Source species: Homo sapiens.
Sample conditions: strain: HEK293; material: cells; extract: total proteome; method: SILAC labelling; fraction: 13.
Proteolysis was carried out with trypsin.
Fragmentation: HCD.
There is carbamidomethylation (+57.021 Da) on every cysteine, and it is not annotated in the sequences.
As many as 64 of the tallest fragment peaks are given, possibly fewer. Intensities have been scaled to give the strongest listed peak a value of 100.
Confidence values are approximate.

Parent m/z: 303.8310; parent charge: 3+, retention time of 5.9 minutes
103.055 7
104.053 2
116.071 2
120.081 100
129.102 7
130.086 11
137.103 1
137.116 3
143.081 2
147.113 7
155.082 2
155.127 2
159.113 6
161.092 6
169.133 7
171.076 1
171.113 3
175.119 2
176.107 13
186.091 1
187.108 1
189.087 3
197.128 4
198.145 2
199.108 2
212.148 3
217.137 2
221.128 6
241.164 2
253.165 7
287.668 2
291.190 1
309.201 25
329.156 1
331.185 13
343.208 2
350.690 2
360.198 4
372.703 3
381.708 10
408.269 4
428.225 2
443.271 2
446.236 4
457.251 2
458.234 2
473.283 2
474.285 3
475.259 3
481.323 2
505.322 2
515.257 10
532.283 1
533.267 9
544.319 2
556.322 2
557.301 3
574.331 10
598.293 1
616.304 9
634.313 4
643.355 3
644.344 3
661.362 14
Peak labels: y(1) +K = 147.11 | y(4) +RGD = 475.26 | y(5) +V = 574.33 | y(5)^2 = 287.67 | y(6) +S = 661.36 | y(6)^2 = 331.19 | y(7)^2 +T = 381.71 | y(1)-18 = 129.10 | y(1)-17 = 130.09 | y(4)-18 = 457.25 | y(4)-17 = 458.23 | y(5)-18 = 556.32 | y(5)-17 = 557.30 | y(6)-18 = 643.36 | y(7)-18^2 = 372.70 | a(2) = 221.13 | internal SV-28 = 159.11 | internal TS-28 = 161.09 | internal TS-18 = 171.08 | internal SV = 187.11 | internal TS = 189.09 | internal RGD = 329.16 | internal SVR = 343.21 | internal VRGD = 428.23 | imm F = 120.08
Peptide: FTSVRGDK
How sure: confident, 99%
Chemical formula: C39H64N12O13 | Mass error: -0.4 ppm | Cleavages seen: 5 of 7 | From protein: FACT complex subunit SPT16 (SUPT16H, Q9Y5B9) | Protein's organism: Homo sapiens | Residues the ladder does not order: R5-D7